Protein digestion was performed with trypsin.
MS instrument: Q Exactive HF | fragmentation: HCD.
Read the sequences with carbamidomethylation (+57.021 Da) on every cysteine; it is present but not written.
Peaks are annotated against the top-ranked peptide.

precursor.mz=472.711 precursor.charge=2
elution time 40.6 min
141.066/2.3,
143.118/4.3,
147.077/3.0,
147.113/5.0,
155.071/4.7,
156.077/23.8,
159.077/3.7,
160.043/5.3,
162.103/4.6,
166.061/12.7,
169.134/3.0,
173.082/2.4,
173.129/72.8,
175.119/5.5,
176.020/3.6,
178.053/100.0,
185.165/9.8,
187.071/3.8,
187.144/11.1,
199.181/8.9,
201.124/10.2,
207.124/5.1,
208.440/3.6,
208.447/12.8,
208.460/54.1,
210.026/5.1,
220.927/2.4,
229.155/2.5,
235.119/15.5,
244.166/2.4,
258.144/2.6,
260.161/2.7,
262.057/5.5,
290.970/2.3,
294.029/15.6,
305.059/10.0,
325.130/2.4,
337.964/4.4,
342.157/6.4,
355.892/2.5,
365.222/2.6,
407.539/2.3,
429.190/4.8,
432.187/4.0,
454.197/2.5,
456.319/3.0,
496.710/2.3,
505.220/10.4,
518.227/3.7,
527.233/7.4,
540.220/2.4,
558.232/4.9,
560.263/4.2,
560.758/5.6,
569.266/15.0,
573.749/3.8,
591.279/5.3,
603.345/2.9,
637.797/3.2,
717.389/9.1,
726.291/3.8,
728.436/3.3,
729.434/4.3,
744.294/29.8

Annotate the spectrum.
y1 +H (156.077); y2 +W (342.157); y3 +S (429.190); y4 +E (558.232); y6 +GE (744.294); b2 +SL (201.124); b3 +G (258.144); y4-18 (540.220); y6-18 (726.291); a2 (173.129)

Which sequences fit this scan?
SLGEESWH
Estimated confidence: 99%

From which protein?
Neural cell adhesion molecule 1 (Ncam1, P13595), residues 540 to 547.

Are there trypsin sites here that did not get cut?
No, none.